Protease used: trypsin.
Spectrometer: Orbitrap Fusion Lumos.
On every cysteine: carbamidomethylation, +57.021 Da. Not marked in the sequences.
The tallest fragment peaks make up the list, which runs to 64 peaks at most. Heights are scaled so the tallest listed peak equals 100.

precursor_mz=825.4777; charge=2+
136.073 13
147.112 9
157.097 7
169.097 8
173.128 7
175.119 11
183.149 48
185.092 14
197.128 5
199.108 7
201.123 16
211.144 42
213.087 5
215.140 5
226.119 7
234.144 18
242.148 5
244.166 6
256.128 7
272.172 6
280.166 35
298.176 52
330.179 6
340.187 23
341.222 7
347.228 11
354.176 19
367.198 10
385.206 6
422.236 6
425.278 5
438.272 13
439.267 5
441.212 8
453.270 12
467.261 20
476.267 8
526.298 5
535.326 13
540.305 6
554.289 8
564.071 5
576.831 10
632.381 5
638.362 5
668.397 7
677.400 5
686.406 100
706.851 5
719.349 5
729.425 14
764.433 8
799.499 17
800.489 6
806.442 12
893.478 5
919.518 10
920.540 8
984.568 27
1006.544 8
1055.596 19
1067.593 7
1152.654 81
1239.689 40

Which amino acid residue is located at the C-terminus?
K (lysine).

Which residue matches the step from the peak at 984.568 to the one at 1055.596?
Gap: 71.028 | Match: alanine (A) | Residue mass: 71.037

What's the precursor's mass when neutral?
1648.941 Da. Working: subtract the proton mass 1.00728 from the m/z, then multiply by 2.

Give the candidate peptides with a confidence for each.
ISPLSPAGQLPLEISK
Match confidence: confident

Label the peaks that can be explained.
| m/z | ion |
|---|---|
| 686.406 | y6 |
| 1152.654 | y11 |
| 298.176 | b3 |
| 183.149 | int. PL-CO |
| 211.144 | int. PL |
| 1239.689 | y12 |
| 280.166 | b3-H2O |
| 984.568 | y9 |
| 340.187 | int. PLE |
| 467.261 | int. PAGQL |
| 1055.596 | y10 |
| 354.176 | int. PAGQ |
| 234.144 | y2 |
| 799.499 | y7 |
| 201.123 | b2 |
| 185.092 | int. SP |
| 453.270 | int. LPLE |
| 347.228 | y3 |
| 576.831 | y11²⁺ |
| 147.112 | y1 |
| 476.267 | y4 |
| 169.097 | int. PA |
| 256.128 | int. SPA |
| 173.128 | a2 |
| 226.119 | int. PAG |
| 157.097 | int. SP-CO |
| 668.397 | y6-H2O |
| 385.206 | int. SPLS |
| 242.148 | int. QL |

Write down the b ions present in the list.
b2 and b3.